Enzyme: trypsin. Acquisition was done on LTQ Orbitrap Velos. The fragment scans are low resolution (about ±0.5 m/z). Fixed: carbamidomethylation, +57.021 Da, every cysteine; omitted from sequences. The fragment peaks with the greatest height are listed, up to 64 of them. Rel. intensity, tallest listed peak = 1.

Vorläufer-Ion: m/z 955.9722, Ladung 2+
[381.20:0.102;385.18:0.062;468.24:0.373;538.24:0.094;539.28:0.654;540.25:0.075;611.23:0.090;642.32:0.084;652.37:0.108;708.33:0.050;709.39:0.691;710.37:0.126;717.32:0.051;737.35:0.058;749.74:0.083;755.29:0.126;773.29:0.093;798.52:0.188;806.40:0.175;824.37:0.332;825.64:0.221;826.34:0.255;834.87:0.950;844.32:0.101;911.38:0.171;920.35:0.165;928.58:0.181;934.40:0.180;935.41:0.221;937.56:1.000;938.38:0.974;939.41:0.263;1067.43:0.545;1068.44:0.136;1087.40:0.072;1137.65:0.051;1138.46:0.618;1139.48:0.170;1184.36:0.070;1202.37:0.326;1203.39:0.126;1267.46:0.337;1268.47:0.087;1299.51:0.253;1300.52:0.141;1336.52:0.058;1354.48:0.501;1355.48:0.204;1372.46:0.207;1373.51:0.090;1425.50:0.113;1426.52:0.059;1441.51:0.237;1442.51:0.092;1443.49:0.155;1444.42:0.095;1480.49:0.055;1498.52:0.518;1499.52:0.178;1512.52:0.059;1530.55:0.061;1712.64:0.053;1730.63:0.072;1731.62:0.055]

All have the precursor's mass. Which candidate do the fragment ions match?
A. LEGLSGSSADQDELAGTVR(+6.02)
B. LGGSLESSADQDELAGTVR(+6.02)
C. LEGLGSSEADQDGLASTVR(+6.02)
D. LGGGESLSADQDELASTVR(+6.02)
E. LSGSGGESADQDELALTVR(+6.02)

It's C: LEGLGSSEADQDGLASTVR(+6.02). Count the b and y ions that match: 9 for A, 6 for B, 23 for C, 10 for D and 4 for E.

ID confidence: 0.99
Fragment annotation: 381.20 y3, 385.18 a4, 468.24 y4, 539.28 y5, 540.25 y5 iso1, 652.37 y6, 709.39 y7, 710.37 y7 iso1, 749.74 y15^2+, 755.29 b8-H2O, 773.29 b8, 806.40 y16^2+ or y8-H2O, 824.37 y8, 834.87 y17^2+, 844.32 b9, 934.40 y9-H2O, 935.41 y9-NH3, 1067.43 y10, 1068.44 y10 iso1, 1087.40 b11, 1138.46 y11, 1139.48 y11 iso1, 1184.36 b12-H2O, 1202.37 b12, 1203.39 b12 iso1, 1267.46 y12, 1268.47 y12 iso1, 1336.52 y13-H2O, 1354.48 y13, 1372.46 b14, 1373.51 b14 iso1, 1425.50 b15-H2O, 1441.51 y14, 1442.51 y14 iso1, 1443.49 b15, 1444.42 b15 iso1, 1480.49 y15-H2O, 1498.52 y15, 1499.52 y15 iso1, 1512.52 b16-H2O, 1530.55 b16, 1712.64 b18-H2O, 1730.63 b18, 1731.62 b18 iso1